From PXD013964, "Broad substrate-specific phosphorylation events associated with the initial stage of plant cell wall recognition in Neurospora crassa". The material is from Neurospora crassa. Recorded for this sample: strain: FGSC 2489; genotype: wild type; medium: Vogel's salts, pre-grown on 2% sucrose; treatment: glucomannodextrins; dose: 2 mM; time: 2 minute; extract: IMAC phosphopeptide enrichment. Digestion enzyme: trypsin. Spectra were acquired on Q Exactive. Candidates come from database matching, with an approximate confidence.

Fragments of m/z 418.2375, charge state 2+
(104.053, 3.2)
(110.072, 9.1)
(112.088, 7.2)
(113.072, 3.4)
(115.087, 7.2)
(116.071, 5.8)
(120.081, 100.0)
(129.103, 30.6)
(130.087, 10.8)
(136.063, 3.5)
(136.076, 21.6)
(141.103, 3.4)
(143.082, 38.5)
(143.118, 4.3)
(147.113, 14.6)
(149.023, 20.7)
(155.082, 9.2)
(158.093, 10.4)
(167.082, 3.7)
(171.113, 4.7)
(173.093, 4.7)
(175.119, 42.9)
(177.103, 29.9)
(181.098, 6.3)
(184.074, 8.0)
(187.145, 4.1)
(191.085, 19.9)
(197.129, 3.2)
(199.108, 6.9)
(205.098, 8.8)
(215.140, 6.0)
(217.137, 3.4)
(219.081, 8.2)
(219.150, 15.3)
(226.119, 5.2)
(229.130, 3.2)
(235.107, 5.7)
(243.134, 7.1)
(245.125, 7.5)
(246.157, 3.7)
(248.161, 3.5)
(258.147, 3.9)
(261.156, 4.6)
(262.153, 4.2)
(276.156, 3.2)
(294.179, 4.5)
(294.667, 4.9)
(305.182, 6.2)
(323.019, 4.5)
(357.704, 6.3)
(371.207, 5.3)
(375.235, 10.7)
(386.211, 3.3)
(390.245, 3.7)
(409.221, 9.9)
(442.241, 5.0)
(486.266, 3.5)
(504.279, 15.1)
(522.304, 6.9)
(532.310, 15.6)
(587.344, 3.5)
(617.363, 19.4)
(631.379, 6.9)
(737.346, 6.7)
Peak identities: {"147.113": "y1 +K", "248.161": "y2 +T", "305.182": "y3 +G", "532.310": "y6 +GGL", "631.379": "y7 +V", "205.098": "b2 +GF", "129.103": "y1-H2O", "130.087": "y1-NH3", "258.147": "y6-NH3^2+", "177.103": "a2", "120.081": "F immonium"}
Sequence: GFVGGLGTK
Match confidence: 0.99
Competing matches: none
Mods: none
Theoretical neutral mass: 834.4600 Da
Mass error: +0.6 ppm
Intensity explained: 34%
Cleavages seen: 5 of 8
Protein: 5-oxoprolinase (NCU04569, V5INS7)
Location: 274-282
Measured neutral mass: 834.460 Da